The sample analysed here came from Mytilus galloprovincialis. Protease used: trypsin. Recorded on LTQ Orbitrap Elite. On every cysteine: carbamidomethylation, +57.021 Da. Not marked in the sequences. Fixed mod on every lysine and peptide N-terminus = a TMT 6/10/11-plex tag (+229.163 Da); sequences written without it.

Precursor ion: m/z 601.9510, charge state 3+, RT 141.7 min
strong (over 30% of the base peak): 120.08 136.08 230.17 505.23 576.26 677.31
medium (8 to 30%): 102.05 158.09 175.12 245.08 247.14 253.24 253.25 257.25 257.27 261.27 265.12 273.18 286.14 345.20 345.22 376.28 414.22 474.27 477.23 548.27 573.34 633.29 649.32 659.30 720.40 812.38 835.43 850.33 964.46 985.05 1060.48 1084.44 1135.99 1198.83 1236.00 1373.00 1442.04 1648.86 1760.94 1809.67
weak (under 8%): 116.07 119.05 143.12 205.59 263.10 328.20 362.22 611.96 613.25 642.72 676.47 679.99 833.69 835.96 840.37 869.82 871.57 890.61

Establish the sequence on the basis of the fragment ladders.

The precursor has m/z 601.9510 and charge 3+, which gives a neutral mass of 1802.831 Da.

Beginning at water plus a proton (19.018), read the y ions from the C-terminus:
y1 175.12: +156.10 = R
y3 345.22: +170.10 = a gap that could be A + V, or G + L/I
y4 474.27: +129.05 = E
y5 573.34: +99.07 = V
y6 720.40: +147.06 = F
y7 835.43: +115.03 = D
y8 964.46: +129.03 = E
What is left from the last y ion to MH+: 839.38 = an unassigned stretch

b series, read from the N-terminus, beginning at a proton (1.007):
b1 345.20: +344.19 = D with the terminal +229.16
b2 505.23: +160.03 = C(+57.02)
b3 576.26: +71.03 = A
b4 677.31: +101.05 = T
b5 840.37: +163.06 = Y
b7 1084.44: +244.07 = a gap that could be D + E, or M(+15.99) + P

From these steps alone: DCATYEDFVE[170.10]R.

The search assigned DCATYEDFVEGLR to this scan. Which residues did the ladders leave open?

Gap 170.10 -> GL (170.106)
Calculated mass 1802.835 Da; observed 1802.831 Da.

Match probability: 99%
Peak assignments: 102.05 -> immonium E; 120.08 -> immonium F; 136.08 -> immonium Y; 158.09 -> y1-NH3; 175.12 -> y1; 230.17 -> intact tag; 245.08 -> ED internal; 247.14 -> FV internal; 263.10 -> DF internal; 265.12 -> TY internal; 286.14 -> VEG internal; 328.20 -> y3-NH3; 345.20 -> b1; 345.22 -> y3; 474.27 -> y4; 477.23 -> a2; 505.23 -> b2; 548.27 -> a3; 573.34 -> y5; 576.26 -> b3; 649.32 -> a4; 659.30 -> b4-H2O; 677.31 -> b4; 720.40 -> y6; 812.38 -> a5; 835.43 -> y7; 840.37 -> b5; 964.46 -> y8; 1084.44 -> b7